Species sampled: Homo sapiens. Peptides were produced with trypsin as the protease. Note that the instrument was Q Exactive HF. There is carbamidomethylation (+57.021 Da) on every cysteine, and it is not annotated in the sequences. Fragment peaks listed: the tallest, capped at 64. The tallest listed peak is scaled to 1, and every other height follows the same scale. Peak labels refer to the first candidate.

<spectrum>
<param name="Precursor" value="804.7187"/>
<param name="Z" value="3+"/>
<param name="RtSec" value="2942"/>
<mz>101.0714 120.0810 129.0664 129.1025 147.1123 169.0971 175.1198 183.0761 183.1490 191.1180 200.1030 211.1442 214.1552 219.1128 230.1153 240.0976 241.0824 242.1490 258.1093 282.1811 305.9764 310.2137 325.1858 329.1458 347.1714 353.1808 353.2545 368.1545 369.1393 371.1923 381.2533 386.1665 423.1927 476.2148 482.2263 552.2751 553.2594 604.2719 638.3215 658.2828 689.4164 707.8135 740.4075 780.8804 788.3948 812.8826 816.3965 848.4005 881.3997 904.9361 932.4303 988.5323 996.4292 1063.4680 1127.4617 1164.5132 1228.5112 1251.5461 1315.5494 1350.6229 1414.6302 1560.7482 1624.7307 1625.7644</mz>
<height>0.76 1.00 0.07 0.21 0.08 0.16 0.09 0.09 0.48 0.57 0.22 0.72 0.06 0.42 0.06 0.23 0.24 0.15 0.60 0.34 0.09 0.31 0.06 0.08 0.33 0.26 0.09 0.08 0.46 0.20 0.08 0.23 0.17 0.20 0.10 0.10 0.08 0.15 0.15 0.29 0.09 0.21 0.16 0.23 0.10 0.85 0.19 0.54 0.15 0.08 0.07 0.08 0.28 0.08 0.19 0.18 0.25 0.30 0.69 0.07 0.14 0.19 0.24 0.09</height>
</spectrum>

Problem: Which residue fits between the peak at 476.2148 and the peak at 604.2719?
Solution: The step is 128.0571; glutamine (Q) has residue mass 128.0586 and matches it.

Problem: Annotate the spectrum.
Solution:
101.0714 → imm Q
120.0810 → imm F
129.1025 → y1-H2O
147.1123 → y1
169.0971 → int(AP)
183.1490 → int(PL-CO)
191.1180 → a2
200.1030 → int(AQ)
211.1442 → int(PL)
214.1552 → int(QI-CO)
219.1128 → b2
230.1153 → int(QE-CO)
240.0976 → int(QE-H2O)
242.1490 → int(QI)
258.1093 → int(QE)
282.1811 → int(IAP)
310.2137 → int(PLV)
329.1458 → int(AQE)
347.1714 → b3
353.1808 → int(EQI-H2O)
368.1545 → int(QEQ-H2O)
371.1923 → int(EQI)
386.1665 → int(QEQ)
423.1927 → y3
476.2148 → b4
604.2719 → b5
638.3215 → y5
658.2828 → y11^2
707.8135 → y12^2
780.8804 → y14-CH4SO^2
788.3948 → b7
812.8826 → y14^2
816.3965 → y15-CH4SO^2
848.4005 → y15^2
881.3997 → y7
904.9361 → y16^2
932.4303 → y8-CH4SO
996.4292 → y8
1063.4680 → y9-CH4SO
1127.4617 → y9
1164.5132 → y10-CH4SO
1228.5112 → y10
1251.5461 → y11-CH4SO
1315.5494 → y11
1350.6229 → y12-CH4SO
1414.6302 → y12
1560.7482 → y14-CH4SO
1624.7307 → y14

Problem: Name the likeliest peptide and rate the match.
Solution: FAQEQIAPLVSTMDENSKM(ox)EK
Confidence: 0.99